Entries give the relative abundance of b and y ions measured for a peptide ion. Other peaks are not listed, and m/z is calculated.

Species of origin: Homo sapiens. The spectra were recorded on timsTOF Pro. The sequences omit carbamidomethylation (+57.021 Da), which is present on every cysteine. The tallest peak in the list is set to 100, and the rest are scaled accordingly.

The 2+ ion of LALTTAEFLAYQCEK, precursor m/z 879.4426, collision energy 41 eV
276.155   78 y2
298.213   43 b3
399.260   66 b4
436.186   41 y3
500.308   53 b5
564.245   70 y4
571.345   75 b6
700.388   51 b7
727.308   46 y5
798.345   75 y6
847.456   87 b8
911.429   28 y7
1031.577   11 b10
1058.498   48 y8
1187.540   75 y9
1194.641   25 b11
1258.577   100 y10
1359.625   13 y11
1460.673   30 y12
1573.757   11 y13

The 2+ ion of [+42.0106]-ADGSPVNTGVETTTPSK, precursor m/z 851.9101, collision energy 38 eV
533.293   85 y5
569.257   65 b6
634.341   100 y6
841.369   11 b9
862.452   65 y8
1233.632   47 y12

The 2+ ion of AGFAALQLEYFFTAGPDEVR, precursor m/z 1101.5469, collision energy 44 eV
276.134   88 b3
403.230   90 y3
418.208   73 b5
531.293   88 b6
615.310   93 y5
659.351   95 b7
672.331   100 y6
743.368   35 y7
772.435   98 b8
844.416   97 y8
901.478   40 b9
991.484   68 y9
1064.541   60 b10
1138.553   33 y10
1211.609   73 b11
1301.616   35 y11
1358.678   50 b12
1430.659   60 y12
1543.743   45 y13
1671.801   32 y14

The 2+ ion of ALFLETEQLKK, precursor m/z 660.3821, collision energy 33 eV
147.113   61 y1
275.208   43 y2
332.197   71 b3
388.292   50 y3
445.281   38 b4
516.350   52 y4
574.324   52 b5
645.393   8 y5
675.371   18 b6
746.441   33 y6
875.483   64 y7
932.472   25 b8
988.567   100 y8
1135.636   43 y9
1173.651   17 b10
1248.720   18 y10

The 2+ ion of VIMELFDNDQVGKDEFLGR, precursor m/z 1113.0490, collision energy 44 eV
492.293   78 y4
621.336   78 y5
733.395   100 b6
848.422   52 b7
1148.606   80 y10
1492.703   48 y13

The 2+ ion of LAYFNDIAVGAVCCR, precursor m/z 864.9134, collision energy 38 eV
335.150   65 y2
348.192   69 b3
495.180   75 y3
594.249   27 y4
665.286   14 y5
722.307   100 y6
724.330   27 b6
821.376   61 y7
837.414   28 b7
892.413   66 y8
908.451   34 b8
1005.497   90 y9
1120.524   49 y10
1234.567   45 y11
1381.635   14 y12